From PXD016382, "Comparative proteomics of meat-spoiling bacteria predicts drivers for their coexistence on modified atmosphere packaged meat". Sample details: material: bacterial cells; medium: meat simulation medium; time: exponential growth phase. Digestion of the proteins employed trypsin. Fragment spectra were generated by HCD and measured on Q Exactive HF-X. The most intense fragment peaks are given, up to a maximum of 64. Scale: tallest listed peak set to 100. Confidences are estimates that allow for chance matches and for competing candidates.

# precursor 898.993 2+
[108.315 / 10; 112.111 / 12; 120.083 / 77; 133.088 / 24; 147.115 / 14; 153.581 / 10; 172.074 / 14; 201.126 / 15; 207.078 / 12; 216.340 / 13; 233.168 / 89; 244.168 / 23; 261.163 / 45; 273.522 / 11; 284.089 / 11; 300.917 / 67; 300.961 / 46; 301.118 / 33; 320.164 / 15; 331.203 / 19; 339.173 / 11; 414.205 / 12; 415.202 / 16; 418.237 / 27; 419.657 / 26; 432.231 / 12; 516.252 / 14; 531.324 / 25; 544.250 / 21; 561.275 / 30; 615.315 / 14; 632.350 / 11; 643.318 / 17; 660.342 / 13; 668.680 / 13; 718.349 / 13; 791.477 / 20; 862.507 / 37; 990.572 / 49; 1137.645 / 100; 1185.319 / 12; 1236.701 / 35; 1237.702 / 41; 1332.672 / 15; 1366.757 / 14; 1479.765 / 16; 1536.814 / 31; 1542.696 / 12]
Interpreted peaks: imm F (120.083) | y1 (147.115) | internal GN (172.074) | internal LS (201.126) | a2 (233.168) | y2 (244.168) | b2 (261.163) | internal GNE (301.118) | y3 (331.203) | internal LGNE (414.205) | b4-17 (415.202) | y4 (418.237) | b4 (432.231) | y5 (531.324) | b5-17 (544.250) | b5 (561.275) | a6 (632.350) | b6-17 (643.318) | b6 (660.342) | y7 (791.477) | y8 (862.507) | y9 (990.572) | y10 (1137.645) | y11 (1236.701) | y11+i (1237.702) | y14 (1536.814)
Ranking:
#1 FLGNEVFQAFLLSSPK - 0.99
Formula: C86H129N19O23
Theoretical neutral mass: 1795.9509 Da
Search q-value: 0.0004
Stretches of unproven order: F1-L2, G3-N4, F10-L11